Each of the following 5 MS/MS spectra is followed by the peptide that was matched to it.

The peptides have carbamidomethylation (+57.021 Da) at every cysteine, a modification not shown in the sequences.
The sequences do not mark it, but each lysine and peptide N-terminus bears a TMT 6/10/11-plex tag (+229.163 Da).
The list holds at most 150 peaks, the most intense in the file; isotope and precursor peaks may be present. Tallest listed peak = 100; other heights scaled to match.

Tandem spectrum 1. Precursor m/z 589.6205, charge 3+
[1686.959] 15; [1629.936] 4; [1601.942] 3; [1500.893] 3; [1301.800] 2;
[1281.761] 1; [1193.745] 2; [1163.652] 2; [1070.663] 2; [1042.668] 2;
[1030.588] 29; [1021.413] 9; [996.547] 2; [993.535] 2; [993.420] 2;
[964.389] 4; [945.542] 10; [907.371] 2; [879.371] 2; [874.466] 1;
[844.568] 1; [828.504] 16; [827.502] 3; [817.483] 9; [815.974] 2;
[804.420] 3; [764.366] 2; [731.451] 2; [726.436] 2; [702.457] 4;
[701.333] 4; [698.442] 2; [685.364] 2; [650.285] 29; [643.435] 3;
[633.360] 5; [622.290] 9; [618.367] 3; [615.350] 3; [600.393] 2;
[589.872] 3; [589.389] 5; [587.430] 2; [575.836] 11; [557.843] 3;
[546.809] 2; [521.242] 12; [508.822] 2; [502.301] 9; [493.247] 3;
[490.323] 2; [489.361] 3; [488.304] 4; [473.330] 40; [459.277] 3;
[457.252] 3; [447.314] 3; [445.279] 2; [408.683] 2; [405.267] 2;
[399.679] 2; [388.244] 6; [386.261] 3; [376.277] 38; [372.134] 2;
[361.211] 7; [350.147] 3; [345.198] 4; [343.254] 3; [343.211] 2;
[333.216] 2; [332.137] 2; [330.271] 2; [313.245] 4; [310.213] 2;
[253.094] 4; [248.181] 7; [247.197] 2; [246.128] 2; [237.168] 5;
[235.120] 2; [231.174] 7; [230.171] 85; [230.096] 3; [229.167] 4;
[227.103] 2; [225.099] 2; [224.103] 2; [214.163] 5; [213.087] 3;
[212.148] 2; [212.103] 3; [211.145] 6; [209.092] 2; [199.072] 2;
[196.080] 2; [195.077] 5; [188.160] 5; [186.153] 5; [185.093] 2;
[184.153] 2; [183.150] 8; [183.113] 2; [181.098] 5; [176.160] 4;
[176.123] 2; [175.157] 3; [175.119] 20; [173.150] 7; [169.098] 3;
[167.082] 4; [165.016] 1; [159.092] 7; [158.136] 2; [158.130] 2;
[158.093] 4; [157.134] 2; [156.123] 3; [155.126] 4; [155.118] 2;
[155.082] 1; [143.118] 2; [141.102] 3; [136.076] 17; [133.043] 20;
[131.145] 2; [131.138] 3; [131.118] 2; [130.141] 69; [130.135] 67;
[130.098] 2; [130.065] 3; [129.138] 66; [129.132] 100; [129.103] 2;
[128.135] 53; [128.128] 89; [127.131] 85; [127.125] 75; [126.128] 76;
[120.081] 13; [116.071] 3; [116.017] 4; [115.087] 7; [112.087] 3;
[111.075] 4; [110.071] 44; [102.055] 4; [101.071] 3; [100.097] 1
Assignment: MCEPCGGLCPK
Assignment confidence: 99%
Alternatives: none
Elemental formula: C67[13C]8H125N17[15N]2O21S4; Precursor mass error: +0.4 ppm; Share of listed intensity explained: 66%; Order not shown by the fragments: P4-C5
Annotated peaks:
376.277 y1
473.330 y2
237.168 y2^2
633.360 y3
361.211 b1
521.242 b2
650.285 b3
907.371 b5
964.389 b6
1021.413 b7
615.350 y3-18
333.216 a1
493.247 a2
622.290 a3
879.371 a5
993.420 a7
372.134 int(PCGG)
102.055 Imm-E
133.043 Imm-C(cam)
230.171 tag ion
126.128 reporter ion
127.125 reporter ion
127.131 reporter ion
128.128 reporter ion
128.135 reporter ion
129.132 reporter ion
129.138 reporter ion
130.135 reporter ion
130.141 reporter ion
131.138 reporter ion
131.145 reporter ion
231.174 tag ion M+1

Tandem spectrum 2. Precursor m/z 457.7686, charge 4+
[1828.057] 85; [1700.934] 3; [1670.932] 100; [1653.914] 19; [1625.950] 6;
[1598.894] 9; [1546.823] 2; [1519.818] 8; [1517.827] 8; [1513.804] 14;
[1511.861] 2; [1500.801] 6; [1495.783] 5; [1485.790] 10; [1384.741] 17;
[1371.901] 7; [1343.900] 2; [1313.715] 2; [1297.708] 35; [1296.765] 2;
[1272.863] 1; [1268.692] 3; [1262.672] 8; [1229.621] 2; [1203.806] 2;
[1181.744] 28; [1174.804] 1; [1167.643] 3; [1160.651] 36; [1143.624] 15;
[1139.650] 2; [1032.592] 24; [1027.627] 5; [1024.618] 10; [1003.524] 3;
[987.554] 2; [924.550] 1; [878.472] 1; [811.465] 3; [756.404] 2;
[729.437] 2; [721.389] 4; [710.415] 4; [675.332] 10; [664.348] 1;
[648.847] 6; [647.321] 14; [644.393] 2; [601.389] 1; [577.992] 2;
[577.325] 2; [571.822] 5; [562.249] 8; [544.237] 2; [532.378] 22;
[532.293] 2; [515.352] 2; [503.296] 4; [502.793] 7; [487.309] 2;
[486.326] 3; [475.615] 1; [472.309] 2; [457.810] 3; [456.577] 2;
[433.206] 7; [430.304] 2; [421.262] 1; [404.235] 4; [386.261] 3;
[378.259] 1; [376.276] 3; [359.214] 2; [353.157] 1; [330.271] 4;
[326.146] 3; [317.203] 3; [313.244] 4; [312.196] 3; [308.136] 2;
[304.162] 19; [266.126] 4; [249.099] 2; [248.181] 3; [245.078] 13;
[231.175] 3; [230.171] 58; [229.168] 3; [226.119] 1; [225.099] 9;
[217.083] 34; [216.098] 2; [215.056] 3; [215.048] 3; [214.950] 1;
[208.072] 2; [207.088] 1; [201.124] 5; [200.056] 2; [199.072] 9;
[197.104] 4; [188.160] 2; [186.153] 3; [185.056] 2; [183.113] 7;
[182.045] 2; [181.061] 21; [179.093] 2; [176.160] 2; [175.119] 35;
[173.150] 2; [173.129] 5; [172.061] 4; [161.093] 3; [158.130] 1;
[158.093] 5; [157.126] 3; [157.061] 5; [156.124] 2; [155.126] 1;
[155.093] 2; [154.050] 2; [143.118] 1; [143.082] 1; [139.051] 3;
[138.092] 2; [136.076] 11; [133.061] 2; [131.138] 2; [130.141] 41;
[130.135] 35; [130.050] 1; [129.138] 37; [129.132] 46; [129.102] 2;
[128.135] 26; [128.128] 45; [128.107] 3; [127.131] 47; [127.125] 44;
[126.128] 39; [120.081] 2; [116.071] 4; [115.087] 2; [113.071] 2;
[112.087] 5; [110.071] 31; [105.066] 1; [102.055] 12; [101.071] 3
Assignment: SSQDKYEKR
Assignment confidence: 99%
Alternatives: none
Elemental formula: C71[13C]12H137N18[15N]3O24; Precursor mass error: -0.3 ppm; Share of listed intensity explained: 49%; Order not shown by the fragments: none
Annotated peaks:
175.119 y1
532.378 y2
1181.744 y5
1296.765 y6
475.615 y7^3
1511.861 y8
317.203 b1
404.235 b2
532.293 b3
647.321 b4
502.793 b5^2
1167.643 b6
648.847 b7^2
158.093 y1-17
515.352 y2-17
644.393 y3-17
987.554 b5-17
1139.650 a6
1828.057 p
101.071 Imm-Q
102.055 Imm-E
112.087 Imm-R-17
136.076 Imm-Y
230.171 tag ion
126.128 reporter ion
127.125 reporter ion
127.131 reporter ion
128.128 reporter ion
128.135 reporter ion
129.132 reporter ion
129.138 reporter ion
130.135 reporter ion
130.141 reporter ion
131.138 reporter ion
231.175 tag ion M+1
503.296 b5^2 M+1

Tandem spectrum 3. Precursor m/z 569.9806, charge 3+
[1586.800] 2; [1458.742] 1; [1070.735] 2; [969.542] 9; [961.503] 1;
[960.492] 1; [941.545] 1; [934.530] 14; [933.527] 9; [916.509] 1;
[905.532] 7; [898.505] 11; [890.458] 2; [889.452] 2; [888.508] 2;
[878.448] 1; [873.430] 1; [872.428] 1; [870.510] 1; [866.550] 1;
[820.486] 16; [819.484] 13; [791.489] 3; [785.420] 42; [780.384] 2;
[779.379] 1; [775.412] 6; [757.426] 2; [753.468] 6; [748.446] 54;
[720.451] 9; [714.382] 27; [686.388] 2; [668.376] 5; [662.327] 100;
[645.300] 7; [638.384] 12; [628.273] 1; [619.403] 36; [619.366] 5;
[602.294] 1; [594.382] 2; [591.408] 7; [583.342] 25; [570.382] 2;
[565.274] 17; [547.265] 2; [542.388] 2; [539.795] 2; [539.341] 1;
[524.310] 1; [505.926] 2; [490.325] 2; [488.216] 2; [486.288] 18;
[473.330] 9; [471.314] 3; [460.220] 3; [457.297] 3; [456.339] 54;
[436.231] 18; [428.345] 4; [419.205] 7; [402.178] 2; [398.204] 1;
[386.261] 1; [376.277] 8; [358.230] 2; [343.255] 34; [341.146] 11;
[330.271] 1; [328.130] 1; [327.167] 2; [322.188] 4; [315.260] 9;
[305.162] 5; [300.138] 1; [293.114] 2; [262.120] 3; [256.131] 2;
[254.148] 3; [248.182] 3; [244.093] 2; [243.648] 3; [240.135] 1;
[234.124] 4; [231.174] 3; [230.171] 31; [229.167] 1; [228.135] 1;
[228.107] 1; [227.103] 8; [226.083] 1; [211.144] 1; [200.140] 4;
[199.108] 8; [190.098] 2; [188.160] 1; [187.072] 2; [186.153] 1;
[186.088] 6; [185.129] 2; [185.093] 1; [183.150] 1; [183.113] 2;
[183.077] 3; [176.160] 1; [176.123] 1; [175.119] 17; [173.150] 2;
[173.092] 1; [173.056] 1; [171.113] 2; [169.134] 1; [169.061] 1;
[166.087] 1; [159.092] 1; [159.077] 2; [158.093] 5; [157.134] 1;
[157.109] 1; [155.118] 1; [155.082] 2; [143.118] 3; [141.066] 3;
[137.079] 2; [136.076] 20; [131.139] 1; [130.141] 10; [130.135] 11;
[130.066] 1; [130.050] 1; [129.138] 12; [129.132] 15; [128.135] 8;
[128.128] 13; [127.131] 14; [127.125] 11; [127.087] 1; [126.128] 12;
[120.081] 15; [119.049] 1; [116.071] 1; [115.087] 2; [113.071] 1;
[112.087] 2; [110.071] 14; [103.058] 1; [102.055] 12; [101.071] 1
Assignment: LLYEANLPENFR
Assignment confidence: 99%
Alternatives: none
Elemental formula: C76[13C]4H123N18[15N]O22; Precursor mass error: +0.3 ppm; Share of listed intensity explained: 67%; Order not shown by the fragments: none
Annotated peaks:
175.119 y1
322.188 y2
436.231 y3
565.274 y4
662.327 y5
775.412 y6
889.452 y7
960.492 y8
343.255 b1
456.339 b2
619.403 b3
748.446 b4
819.484 b5
933.527 b6
157.109 y1-18
158.093 y1-17
305.162 y2-17
419.205 y3-17
547.265 y4-18
645.300 y5-17
872.428 y7-17
916.509 b6-17
315.260 a1
428.345 a2
591.408 a3
720.451 a4
791.489 a5
905.532 a6
183.150 int(LP-28)
186.088 int(AN)
199.108 int(PE-28)
200.140 int(NL-28)
211.144 int(LP)
226.083 int(EN-18)
227.103 int(PE)
228.135 int(NL)
234.124 int(NF-28)
244.093 int(EN)
262.120 int(NF)
293.114 int(YE)
341.146 int(PEN)
488.216 int(PENF)
102.055 Imm-E
112.087 Imm-R-17
120.081 Imm-F
136.076 Imm-Y
230.171 tag ion
126.128 reporter ion
127.125 reporter ion
127.131 reporter ion
128.128 reporter ion
128.135 reporter ion
129.132 reporter ion
129.138 reporter ion
130.135 reporter ion
130.141 reporter ion
131.139 reporter ion
103.058 Imm-E M+1
137.079 Imm-Y M+1
176.123 y1 M+1
228.107 int(PE) M+1
231.174 tag ion M+1
873.430 y7-17 M+1
961.503 y8 M+1

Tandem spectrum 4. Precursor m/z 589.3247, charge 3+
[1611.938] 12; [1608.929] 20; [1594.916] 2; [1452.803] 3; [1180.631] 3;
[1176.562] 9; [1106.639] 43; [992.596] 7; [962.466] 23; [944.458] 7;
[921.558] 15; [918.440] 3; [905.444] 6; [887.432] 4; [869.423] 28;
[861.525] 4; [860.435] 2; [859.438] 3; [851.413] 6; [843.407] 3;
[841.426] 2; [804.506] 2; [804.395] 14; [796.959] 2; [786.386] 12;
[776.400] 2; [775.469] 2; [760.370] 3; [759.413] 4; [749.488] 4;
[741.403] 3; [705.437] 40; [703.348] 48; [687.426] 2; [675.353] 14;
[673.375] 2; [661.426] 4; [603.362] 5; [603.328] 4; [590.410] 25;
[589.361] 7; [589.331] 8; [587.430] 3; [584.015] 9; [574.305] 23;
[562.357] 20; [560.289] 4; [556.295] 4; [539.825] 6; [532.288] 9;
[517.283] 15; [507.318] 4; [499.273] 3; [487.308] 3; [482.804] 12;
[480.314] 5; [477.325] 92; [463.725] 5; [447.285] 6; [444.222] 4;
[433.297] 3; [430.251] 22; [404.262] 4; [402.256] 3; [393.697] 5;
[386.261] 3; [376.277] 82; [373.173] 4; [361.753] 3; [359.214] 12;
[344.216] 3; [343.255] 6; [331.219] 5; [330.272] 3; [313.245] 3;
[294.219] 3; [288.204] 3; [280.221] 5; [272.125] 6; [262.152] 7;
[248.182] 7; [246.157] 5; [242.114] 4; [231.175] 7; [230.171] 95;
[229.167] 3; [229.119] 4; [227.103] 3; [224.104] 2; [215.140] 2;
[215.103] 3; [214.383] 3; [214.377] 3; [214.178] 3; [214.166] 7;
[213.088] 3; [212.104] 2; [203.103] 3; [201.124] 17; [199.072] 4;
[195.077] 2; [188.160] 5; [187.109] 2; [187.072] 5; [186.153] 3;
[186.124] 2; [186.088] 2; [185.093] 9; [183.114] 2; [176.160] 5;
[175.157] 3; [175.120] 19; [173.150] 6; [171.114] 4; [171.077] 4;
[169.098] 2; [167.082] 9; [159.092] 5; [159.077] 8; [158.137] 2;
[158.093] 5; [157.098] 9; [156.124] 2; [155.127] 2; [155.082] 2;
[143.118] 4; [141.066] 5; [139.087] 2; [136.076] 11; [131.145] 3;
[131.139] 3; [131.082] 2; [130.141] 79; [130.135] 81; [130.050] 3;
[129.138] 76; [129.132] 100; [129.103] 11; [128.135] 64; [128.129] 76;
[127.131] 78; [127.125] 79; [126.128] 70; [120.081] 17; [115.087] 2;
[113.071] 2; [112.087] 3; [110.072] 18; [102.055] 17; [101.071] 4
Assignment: EASGETTGVDITK
Assignment confidence: 99%
Alternatives: none
Elemental formula: C69[13C]8H130N16[15N]2O28; Precursor mass error: +0.7 ppm; Share of listed intensity explained: 67%; Order not shown by the fragments: none
Annotated peaks:
376.277 y1
477.325 y2
705.437 y4
804.506 y5
861.525 y6
359.214 b1
430.251 b2
517.283 b3
574.305 b4
703.348 b5
804.395 b6
905.444 b7
962.466 b8
1176.562 b10
687.426 y4-18
344.216 y4-18^2
499.273 b3-18
556.295 b4-18
786.386 b6-18
887.432 b7-18
944.458 b8-18
331.219 a1
402.256 a2
675.353 a5
776.400 a6
272.125 int(GVD)
373.173 int(TGVD)
102.055 Imm-E
230.171 tag ion
126.128 reporter ion
127.125 reporter ion
127.131 reporter ion
128.129 reporter ion
128.135 reporter ion
129.132 reporter ion
129.138 reporter ion
130.135 reporter ion
130.141 reporter ion
131.139 reporter ion
131.145 reporter ion
231.175 tag ion M+1

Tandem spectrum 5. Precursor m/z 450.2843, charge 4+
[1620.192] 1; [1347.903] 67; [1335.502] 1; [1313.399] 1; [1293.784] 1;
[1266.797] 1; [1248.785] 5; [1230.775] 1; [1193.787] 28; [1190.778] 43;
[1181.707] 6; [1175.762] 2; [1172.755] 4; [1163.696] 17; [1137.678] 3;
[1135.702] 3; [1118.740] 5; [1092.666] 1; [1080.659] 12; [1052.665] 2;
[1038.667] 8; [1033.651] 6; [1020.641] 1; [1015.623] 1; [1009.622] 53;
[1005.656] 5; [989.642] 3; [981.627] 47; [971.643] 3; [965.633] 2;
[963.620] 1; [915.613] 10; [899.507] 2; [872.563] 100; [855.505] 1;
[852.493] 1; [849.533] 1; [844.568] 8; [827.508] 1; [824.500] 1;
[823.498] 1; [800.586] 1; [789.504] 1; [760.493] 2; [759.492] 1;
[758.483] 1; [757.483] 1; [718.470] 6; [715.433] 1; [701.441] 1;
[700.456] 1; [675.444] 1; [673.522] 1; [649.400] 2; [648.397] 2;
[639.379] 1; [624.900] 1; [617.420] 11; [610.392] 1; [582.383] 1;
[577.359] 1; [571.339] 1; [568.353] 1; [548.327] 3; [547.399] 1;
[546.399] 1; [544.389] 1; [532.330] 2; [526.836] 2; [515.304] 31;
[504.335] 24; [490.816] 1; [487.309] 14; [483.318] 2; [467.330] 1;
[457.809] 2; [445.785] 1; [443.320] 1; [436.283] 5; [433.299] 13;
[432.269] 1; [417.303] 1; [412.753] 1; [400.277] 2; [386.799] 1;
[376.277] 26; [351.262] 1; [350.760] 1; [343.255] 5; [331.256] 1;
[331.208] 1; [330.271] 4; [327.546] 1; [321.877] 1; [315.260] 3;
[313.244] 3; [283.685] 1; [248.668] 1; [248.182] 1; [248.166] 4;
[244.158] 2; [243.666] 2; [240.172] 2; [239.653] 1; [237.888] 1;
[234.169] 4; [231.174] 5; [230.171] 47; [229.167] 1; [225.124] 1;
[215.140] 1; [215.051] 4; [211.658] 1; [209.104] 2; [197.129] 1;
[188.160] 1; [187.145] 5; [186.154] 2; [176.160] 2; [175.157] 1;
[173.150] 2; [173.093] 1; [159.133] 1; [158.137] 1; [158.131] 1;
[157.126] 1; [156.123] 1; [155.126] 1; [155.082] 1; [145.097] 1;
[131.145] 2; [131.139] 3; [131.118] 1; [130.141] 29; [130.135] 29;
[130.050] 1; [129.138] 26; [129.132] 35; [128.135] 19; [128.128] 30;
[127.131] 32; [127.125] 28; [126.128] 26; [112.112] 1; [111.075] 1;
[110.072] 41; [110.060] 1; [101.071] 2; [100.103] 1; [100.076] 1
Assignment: LGDKHATLQK
Assignment confidence: 99%
Alternatives: none
Elemental formula: C72[13C]12H143N18[15N]3O21; Precursor mass error: -0.0 ppm; Share of listed intensity explained: 71%; Order not shown by the fragments: none
Annotated peaks:
376.277 y1
504.335 y2
617.420 y3
718.470 y4
789.504 y5
343.255 b1
400.277 b2
515.304 b3
872.563 b4
1009.622 b5
1080.659 b6
1181.707 b7
432.269 b8^3
244.158 y2-17^2
700.456 y4-18
701.441 y4-17
1266.797 y7-17
1163.696 b7-18
315.260 a1
487.309 a3
844.568 a4
981.627 a5
1052.665 a6
445.785 p-18^4
145.097 int(AT-28)
155.082 int(AT-18)
173.093 int(AT)
187.145 int(TL-28)
197.129 int(TL-18)
209.104 int(HA)
215.140 int(TL)
101.071 Imm-Q
110.072 Imm-H
230.171 tag ion
126.128 reporter ion
127.125 reporter ion
127.131 reporter ion
128.128 reporter ion
128.135 reporter ion
129.132 reporter ion
129.138 reporter ion
130.135 reporter ion
130.141 reporter ion
131.139 reporter ion
131.145 reporter ion
111.075 Imm-H M+1
231.174 tag ion M+1

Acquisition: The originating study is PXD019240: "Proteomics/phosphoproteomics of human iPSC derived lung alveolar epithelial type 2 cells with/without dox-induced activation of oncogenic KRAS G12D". Sample species: Homo sapiens. Digestion was done with trypsin. Which instrument? Q Exactive HF-X. Peaks come from MaxQuant's processed lists, in which most multiply charged fragments are given as 1+.